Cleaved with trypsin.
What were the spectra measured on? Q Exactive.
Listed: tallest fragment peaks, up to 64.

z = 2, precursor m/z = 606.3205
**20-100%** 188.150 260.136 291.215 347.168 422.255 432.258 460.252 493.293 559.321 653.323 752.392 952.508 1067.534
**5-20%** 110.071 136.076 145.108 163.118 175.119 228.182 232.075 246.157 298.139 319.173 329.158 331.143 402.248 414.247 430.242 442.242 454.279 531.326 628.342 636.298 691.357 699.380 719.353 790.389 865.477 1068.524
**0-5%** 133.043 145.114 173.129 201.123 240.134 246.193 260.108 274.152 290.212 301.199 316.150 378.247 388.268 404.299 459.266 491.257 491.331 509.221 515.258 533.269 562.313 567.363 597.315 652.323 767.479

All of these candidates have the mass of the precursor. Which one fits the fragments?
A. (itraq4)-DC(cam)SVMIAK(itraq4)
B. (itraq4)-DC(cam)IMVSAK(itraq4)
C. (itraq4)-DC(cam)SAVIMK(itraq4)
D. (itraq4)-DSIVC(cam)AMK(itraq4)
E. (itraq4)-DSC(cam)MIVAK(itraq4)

Best fit: D
Matched b and y ion counts: 3 for A, 3 for B, 5 for C, 13 for D and 5 for E.

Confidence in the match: 99%
Ions assigned:
y1	291.215
y4	653.323
b3	460.252
b2	347.168
y5	752.392
y2	422.255
a3	432.258
y3	493.293
b1	260.136
b4	559.321
y7	952.508
b3-H2O	442.242
cleaved tag	145.108
a2	319.173
b5	719.353
b6	790.389
y6	865.477
b2-H2O	329.158
a4	531.326
int(VC(cam)A)	331.143
int(C(cam)A)	232.075
y4-NH3	636.298
a5	691.357
int(VC(cam))	260.108
int(SI-CO)	173.129
prec-H2O^2+	597.315
int(SI)	201.123
immonium C(cam)	133.043